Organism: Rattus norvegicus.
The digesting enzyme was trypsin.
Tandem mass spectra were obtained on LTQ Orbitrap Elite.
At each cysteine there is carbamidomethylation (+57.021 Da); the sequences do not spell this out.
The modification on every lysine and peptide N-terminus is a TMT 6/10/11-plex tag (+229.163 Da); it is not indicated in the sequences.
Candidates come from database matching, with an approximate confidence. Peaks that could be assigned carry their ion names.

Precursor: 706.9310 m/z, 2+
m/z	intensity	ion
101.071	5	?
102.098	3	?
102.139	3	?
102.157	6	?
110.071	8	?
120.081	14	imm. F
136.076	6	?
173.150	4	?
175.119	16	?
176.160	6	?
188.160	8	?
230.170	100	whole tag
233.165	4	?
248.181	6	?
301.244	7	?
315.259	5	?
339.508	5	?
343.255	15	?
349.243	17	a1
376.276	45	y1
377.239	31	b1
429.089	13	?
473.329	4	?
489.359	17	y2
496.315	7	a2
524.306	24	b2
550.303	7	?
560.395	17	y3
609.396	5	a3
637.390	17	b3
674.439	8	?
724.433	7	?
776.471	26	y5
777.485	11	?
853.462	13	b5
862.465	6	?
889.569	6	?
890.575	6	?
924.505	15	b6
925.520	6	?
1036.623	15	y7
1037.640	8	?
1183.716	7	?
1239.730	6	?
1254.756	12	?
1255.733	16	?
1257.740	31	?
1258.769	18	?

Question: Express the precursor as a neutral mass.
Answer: Multiplying (m/z − 1.00728) by 2 gives a neutral mass of 1411.847 Da.

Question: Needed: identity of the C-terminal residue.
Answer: K = lysine.

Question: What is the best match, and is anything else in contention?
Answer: FFISEALK
Confidence: secure